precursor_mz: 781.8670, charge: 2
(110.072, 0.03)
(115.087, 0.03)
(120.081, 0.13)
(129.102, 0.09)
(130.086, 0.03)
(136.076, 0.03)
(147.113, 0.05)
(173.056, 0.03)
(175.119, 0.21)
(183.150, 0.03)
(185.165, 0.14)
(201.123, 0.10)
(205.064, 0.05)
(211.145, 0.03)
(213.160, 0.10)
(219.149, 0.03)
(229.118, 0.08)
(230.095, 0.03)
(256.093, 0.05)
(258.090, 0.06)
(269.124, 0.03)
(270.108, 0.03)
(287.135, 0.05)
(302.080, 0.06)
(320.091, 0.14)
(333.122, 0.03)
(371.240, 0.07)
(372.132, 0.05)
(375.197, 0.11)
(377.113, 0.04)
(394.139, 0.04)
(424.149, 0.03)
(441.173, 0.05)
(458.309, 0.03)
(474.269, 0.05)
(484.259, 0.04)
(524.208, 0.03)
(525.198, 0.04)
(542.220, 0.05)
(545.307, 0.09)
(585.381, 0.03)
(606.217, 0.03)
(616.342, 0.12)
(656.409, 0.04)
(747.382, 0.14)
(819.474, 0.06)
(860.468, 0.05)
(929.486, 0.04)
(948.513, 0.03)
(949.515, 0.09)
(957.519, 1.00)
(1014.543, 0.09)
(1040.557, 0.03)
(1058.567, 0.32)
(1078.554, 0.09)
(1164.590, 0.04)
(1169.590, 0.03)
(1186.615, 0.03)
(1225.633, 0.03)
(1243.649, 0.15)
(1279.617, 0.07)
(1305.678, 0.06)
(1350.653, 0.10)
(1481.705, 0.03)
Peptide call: DGM(ox)GQTPLMAAVAER (prob. 0.99)
Modifications: oxidation on M3
Formula: C63H107N19O23S2
Theoretical neutral mass: 1561.7229 Da
Matched intensity: 60%
Bonds covered: 12 of 14
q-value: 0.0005
Neutral mass: 1561.719 Da
Order not fixed by the main ion series: D1-G2, A13-E14
Peak labels:
  173.056 b2
  175.119 y1
  183.150 int PL-CO
  205.064 int GM(ox)
  211.145 int PL
  256.093 b3-CH4SO
  287.135 y2-NH3
  302.080 b3-H2O
  320.091 b3
  333.122 int M(ox)GQ
  375.197 y3
  377.113 b4
  441.173 b5-CH4SO
  474.269 y4
  484.259 int PLMAA
  542.220 b6-CH4SO
  545.307 y5
  606.217 b6
  616.342 y6
  747.382 y7
  860.468 y8
  957.519 y9
  1040.557 y10-H2O
  1058.567 y10
  1169.590 y11-NH3
  1186.615 y11
  1225.633 y12-H2O
  1243.649 y12

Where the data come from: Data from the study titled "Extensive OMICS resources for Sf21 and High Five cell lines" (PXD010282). Organisms in this study: Spodoptera frugiperda and Trichoplusia ni. Experimental condition: strain: Sf21; material: cells; extract: tryptic peptides, high pH reversed-phase prefractionated; method: MaxQuant Andromeda peak list, HCD FTMS. Peptides were produced with trypsin as the protease. These are deconvoluted peaks, so an ion of higher charge, the precursor included, can appear at its 1+ m/z.